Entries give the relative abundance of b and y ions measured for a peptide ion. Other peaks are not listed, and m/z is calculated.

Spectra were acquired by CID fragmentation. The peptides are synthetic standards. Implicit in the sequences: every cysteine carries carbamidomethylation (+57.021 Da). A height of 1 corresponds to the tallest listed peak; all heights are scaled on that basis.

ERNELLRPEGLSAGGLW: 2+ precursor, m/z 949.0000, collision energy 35
286.151=0.030 [b2]
318.181=0.024 [y2]
375.203=0.004 [y3]
400.194=0.065 [b3]
432.224=0.023 [y4]
503.261=0.046 [y5]
504.783=0.052 [b8^2]
529.237=0.200 [b4]
569.304=0.248 [b9^2]
590.293=0.075 [y6]
597.815=0.030 [b10^2]
628.343=0.021 [y12^2]
642.321=0.066 [b5]
654.357=0.098 [b11^2]
697.873=0.104 [b12^2]
703.377=0.068 [y7]
733.392=0.092 [b13^2]
749.407=0.036 [y14^2]
755.405=0.160 [b6]
760.399=0.209 [y8]
761.902=0.112 [b14^2]
790.413=0.302 [b15^2]
806.428=0.043 [y15^2]
846.955=0.882 [b16^2]
884.479=1.000 [y16^2]
889.441=0.112 [y9]
911.506=0.411 [b7]
986.494=0.364 [y10]
1008.559=0.045 [b8]
1137.601=0.287 [b9]
1142.595=0.172 [y11]
1194.623=0.015 [b10]
1255.679=0.102 [y12]
1307.707=0.021 [b11]
1368.763=0.399 [y13]
1394.739=0.086 [b12]
1465.776=0.027 [b13]
1497.806=0.117 [y14]
1522.797=0.013 [b14]
1579.819=0.011 [b15]
1611.849=0.189 [y15]
1692.903=0.007 [b16]

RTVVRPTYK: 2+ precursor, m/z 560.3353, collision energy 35
254.642=0.002 [y4^2]
258.156=0.031 [b2]
306.701=0.073 [b5^2]
310.176=0.035 [y2]
355.227=0.033 [b6^2]
357.224=0.022 [b3]
382.227=0.006 [y6^2]
405.751=0.120 [b7^2]
411.224=0.006 [y3]
431.761=0.014 [y7^2]
456.293=0.064 [b4]
482.285=0.080 [y8^2]
487.283=1.000 [b8^2]
508.277=0.190 [y4]
612.394=0.118 [b5]
664.378=0.031 [y5]
763.446=0.034 [y6]
810.494=0.005 [b7]
862.515=0.075 [y7]
963.562=0.220 [y8]
973.558=0.075 [b8]

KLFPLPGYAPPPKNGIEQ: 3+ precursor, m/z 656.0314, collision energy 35
195.131=0.002 [b3^2]
242.186=0.003 [b2]
276.119=0.014 [y2]
300.199=0.002 [b5^2]
348.726=0.001 [b6^2]
377.237=0.001 [b7^2]
389.203=0.052 [y3]
389.255=0.052 [b3]
393.211=0.008 [y7^2]
441.738=0.031 [y8^2]
446.225=0.008 [y4]
458.768=0.047 [b8^2]
486.307=0.021 [b4]
490.264=1.000 [y9^2]
494.287=0.208 [b9^2]
525.783=0.080 [y10^2]
542.813=0.092 [b10^2]
560.267=0.005 [y5]
591.340=0.043 [b11^2]
599.392=0.101 [b5]
607.314=0.040 [y11^2]
635.825=0.017 [y12^2]
684.351=0.042 [y13^2]
688.362=0.001 [y6]
696.444=0.011 [b6]
703.913=0.004 [b13^2]
753.466=0.015 [b7]
785.415=0.028 [y7]
789.420=0.037 [y15^2]
789.446=0.037 [b15^2]
845.988=0.156 [b16^2]
862.954=0.015 [y16^2]
882.468=0.105 [y8]
910.509=0.499 [b17^2]
916.529=0.047 [b8]
919.496=0.029 [y17^2]
979.521=0.209 [y9]
987.566=0.366 [b9]
1050.558=0.006 [y10]
1084.619=0.005 [b10]
1181.672=0.004 [b11]

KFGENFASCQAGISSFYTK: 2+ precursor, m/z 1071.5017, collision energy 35
333.192=0.023 [b3]
411.224=0.267 [y3]
462.235=0.063 [b4]
487.253=0.039 [y9^2]
521.227=0.011 [b9^2]
551.282=0.060 [y10^2]
558.292=0.152 [y4]
576.278=0.090 [b5]
585.256=0.049 [b10^2]
631.298=0.041 [y11^2]
645.324=0.245 [y5]
649.285=0.078 [b12^2]
710.332=0.012 [y13^2]
723.346=1.000 [b6]
732.356=0.766 [y6]
749.343=0.058 [b14^2]
794.383=0.251 [b7]
840.888=0.026 [y15^2]
845.440=0.767 [y7]
866.393=0.078 [b16^2]
881.415=0.147 [b8]
902.462=0.551 [y8]
905.409=0.101 [y16^2]
933.920=0.079 [y17^2]
947.925=0.045 [b17^2]
973.499=0.320 [y9]
998.449=0.018 [b18^2]
1007.454=0.068 [y18^2]
1041.446=0.512 [b9]
1101.557=0.140 [y10]
1169.504=0.208 [b10]
1240.542=0.197 [b11]
1261.588=0.184 [y11]
1297.563=0.093 [b12]
1348.620=0.330 [y12]
1410.647=0.347 [b13]
1419.657=0.286 [y13]
1497.679=0.077 [b14]
1566.726=0.086 [y14]
1584.711=0.043 [b15]
1680.769=0.046 [y15]
1731.780=0.008 [b16]
1809.811=0.005 [y16]
1894.843=0.027 [b17]